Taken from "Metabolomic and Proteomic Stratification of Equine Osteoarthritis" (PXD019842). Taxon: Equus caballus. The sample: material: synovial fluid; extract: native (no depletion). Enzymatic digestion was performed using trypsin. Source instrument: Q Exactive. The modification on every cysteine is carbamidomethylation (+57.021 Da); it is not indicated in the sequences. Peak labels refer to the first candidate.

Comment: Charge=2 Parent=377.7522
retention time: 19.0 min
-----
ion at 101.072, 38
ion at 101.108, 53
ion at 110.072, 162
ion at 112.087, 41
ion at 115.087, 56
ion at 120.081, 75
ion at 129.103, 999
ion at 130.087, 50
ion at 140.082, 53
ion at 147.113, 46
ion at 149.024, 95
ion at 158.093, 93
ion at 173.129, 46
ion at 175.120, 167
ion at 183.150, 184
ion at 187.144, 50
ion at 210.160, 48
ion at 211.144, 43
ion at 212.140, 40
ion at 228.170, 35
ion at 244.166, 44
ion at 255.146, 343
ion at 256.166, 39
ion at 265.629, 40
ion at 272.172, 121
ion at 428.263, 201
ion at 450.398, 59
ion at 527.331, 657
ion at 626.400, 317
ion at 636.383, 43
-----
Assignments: 175.120 is y1, 272.172 is y2, 527.331 is y5, 626.400 is y6, 228.170 is b2, 158.093 is y1-NH3, 255.146 is y2-NH3, 210.160 is b2-H2O, 211.144 is b2-NH3, 101.108 is a1, 256.166 is int AAL, 112.087 is Imm-R-NH3
Possible identities:
  KVAALPR: 98%
PTMs: none; Elemental formula: C34H63N11O8; Precursor mass error: +4.9 ppm; Explained intensity: 46%; Measured neutral mass: 753.490 Da; Residues the ladder does not order: A3-L5